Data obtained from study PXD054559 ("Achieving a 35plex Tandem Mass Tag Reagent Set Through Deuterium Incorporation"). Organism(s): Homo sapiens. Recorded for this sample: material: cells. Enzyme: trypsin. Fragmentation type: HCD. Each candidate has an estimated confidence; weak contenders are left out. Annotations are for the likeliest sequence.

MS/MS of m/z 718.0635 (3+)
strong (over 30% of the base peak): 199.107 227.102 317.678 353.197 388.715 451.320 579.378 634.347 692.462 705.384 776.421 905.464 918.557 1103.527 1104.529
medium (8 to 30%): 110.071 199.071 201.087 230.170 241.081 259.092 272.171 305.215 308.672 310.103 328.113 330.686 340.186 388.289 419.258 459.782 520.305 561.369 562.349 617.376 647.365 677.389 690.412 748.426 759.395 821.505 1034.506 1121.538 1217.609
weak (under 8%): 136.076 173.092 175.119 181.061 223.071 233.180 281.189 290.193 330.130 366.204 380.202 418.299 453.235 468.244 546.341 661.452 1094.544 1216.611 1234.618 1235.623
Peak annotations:
173.092,int. AE-CO
199.107,int. PE-CO
201.087,int. AE
227.102,int. PE
241.081,int. EE-H2O
259.092,int. EE
290.193,y2++
305.215,cleaved tag
330.130,int. AEE
340.186,int. LPE
419.258,b1
451.320,y1
459.782,y5++
468.244,int. PEIQ
520.305,b2
561.369,y2-H2O
562.349,y2-NH3
579.378,y2
634.347,b3
677.389,a4
692.462,y3
705.384,b4
748.426,a5
759.395,b5-NH3
776.421,b5
821.505,y4
905.464,b6
918.557,y5
1034.506,b7
1103.527,b8-H2O
1104.529,b8-H2O isotope
1121.538,b8
1216.611,b9-H2O
1217.609,b9-H2O isotope
1234.618,b9
1235.623,b9 isotope
Candidate sequences:
1. (+304.21)-NTNAAEESLPEIQK(+304.21), confident, 99%
Mods: a TMTpro tag on the N-terminus and a TMTpro tag on K14
Molecular formula: C80[13C]14H156N20[15N]4O32
Precursor error: +0.8 ppm
Intensity explained: 74%
Bonds covered: 13 of 13
Taxon: Homo sapiens
Stretches of unproven order: none